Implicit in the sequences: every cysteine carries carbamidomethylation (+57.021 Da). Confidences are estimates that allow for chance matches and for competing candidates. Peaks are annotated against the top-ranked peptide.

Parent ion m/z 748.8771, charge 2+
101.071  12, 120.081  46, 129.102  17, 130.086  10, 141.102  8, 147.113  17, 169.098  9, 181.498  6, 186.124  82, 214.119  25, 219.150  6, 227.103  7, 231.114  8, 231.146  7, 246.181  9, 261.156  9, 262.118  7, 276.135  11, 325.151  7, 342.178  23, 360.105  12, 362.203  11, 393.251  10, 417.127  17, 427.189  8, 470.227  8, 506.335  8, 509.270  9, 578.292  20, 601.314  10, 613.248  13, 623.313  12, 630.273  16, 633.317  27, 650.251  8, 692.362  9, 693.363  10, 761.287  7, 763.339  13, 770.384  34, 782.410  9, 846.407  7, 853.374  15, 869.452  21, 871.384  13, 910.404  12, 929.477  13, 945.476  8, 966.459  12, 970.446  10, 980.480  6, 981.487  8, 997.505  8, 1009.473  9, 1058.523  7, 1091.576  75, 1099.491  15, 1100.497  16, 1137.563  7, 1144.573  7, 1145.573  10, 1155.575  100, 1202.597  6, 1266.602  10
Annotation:
mz,ion
147.113,y1 +K
246.181,y2 +V
393.251,y3 +F
506.335,y4 +L
782.410,y6 +M(ox)E
929.477,y7 +F
1058.523,y8 +E
1155.575,y9 +P
578.292,y9(2+)
214.119,b2 +NV
342.178,b3 +Q
129.102,y1-H2O
130.086,y1-NH3
1091.576,y9-CH4SO
1137.563,y9-H2O
1266.602,y10-NH3
633.317,y10-H2O(2+)
325.151,b3-NH3
186.124,a2
227.103,int PE
650.251,int PEFM(ox)E
763.339,int PEFM(ox)EL
101.071,Imm-Q
120.081,Imm-F
Proposed peptide: NVQPEFM(ox)ELFVK - high, 99%
PTMs: oxidation on M7; Formula: C69H105N15O20S; Mass error: +1.0 ppm; Matched intensity: 57%; Bonds covered: 9 of 11; Source protein: Uncharacterized protein (KIW84_050327, A0A9D5ABX6)

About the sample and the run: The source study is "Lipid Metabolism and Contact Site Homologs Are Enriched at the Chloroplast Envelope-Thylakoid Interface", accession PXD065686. Taxon: Lathyrus oleraceus. Sample conditions: material: chloroplast membrane fraction; extract: sucrose gradient membrane fraction, in-gel tryptic digest. Cleaved with trypsin. Data were collected on Orbitrap Eclipse.